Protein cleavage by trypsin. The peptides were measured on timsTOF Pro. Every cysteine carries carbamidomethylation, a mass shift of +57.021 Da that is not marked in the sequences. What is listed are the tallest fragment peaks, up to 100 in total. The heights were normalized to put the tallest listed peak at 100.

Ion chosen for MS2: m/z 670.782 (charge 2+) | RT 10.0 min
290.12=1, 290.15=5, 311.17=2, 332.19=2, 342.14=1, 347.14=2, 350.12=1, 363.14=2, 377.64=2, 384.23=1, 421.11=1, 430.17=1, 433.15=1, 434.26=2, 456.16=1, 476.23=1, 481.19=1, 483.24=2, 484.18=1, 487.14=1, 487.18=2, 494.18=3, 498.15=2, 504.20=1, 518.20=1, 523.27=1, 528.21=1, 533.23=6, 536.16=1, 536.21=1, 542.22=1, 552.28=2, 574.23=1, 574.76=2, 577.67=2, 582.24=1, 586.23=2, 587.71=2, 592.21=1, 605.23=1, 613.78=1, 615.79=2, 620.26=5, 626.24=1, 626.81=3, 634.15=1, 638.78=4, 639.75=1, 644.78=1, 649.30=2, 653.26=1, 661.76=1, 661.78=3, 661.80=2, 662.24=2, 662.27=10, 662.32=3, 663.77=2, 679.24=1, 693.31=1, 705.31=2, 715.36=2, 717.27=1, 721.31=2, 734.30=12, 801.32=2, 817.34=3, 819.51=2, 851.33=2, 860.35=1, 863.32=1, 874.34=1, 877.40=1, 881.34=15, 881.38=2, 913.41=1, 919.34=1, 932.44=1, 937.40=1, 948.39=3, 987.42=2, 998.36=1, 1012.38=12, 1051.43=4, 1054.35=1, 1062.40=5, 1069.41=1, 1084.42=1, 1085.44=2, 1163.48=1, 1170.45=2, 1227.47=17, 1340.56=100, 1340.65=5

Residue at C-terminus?
Arginine, written R.

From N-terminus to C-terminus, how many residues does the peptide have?
12 residues long.

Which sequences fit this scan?
1. IGSAMM[Oxidation]NSQDDR	very high, 98%

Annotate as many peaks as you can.
290.15 is y2, 533.23 is y4, 620.26 is y5, 734.30 is y6, 881.34 is y7, 1012.38 is y8, 542.22 is y9++, 1170.45 is y10, 1227.47 is y11, 721.31 is b7, 1051.43 is b10, 717.27 is y6-NH3, 817.34 is y7-CH4SO, 863.32 is y7-H2O, 1163.48 is y11-CH4SO, 605.23 is y11-H2O++, 311.17 is b4-H2O, 987.42 is b10-CH4SO, 638.78 is precursor-CH4SO++, 661.78 is precursor-H2O++, 662.27 is precursor-NH3++, 1340.56 is precursor, 290.12 is int(SAM), 347.14 is int(GSAM)